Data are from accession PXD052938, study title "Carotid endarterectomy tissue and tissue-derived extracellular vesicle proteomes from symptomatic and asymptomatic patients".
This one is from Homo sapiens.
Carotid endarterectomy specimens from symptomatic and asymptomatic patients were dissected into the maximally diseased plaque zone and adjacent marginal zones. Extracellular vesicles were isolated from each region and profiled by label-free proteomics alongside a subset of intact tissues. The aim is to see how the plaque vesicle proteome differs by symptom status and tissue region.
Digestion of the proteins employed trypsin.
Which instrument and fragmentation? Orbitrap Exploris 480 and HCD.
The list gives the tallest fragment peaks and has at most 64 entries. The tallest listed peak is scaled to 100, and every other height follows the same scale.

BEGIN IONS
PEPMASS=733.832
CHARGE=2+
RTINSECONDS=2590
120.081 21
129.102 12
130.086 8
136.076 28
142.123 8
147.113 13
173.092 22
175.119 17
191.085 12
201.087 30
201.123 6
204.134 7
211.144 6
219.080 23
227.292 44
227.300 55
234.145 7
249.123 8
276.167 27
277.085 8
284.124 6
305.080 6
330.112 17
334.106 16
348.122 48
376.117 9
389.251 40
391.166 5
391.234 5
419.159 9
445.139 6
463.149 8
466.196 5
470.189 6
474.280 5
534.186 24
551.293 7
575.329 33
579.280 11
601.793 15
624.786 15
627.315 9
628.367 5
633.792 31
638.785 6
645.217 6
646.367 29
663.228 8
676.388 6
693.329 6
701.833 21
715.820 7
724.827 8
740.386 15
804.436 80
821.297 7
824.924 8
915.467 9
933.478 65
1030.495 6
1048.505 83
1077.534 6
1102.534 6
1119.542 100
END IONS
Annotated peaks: y1 +R (175.12), y2 +T (276.17), y3 +L (389.25), y4 +W (575.33), y5 +A (646.37), y7 +AS (804.44), y8 +Q(deam) (933.48), y9 +D (1048.51), y10 +A (1119.54), y11^2+ +M(ox) (633.79), b2 +AE (201.09), b3 +M(ox) (348.12), b4 +A (419.16), b5 +D (534.19), b6 +Q(deam) (663.23), b8 +AS (821.30), y8-H2O (915.47), y9-H2O (1030.50), y11-CH4SO^2+ (601.79), y11-H2O^2+ (624.79), b3-CH4SO (284.12), b3-H2O (330.11), b5-CH4SO (470.19), b6-H2O (645.22), a2 (173.09), a4 (391.17), prec-CH4SO^2+ (701.83), prec-H2O^2+ (724.83), int. M(ox)A-CO (191.09), int. M(ox)A (219.08), int. EM(ox) (277.09), int. M(ox)AD (334.11), int. EM(ox)AD (463.15)
Call: AEM(ox)ADQ(deam)ASAWLTR (very strong)
PTMs: oxidation on M3 and deamidation on Q6 | Theoretical neutral mass: 1465.6507 Da | Backbone bonds with an ion: 10 of 12 | Organism: Homo sapiens | Neutral mass: 1465.649 Da | Residues whose order the peaks leave open: A1-E2, A7-S8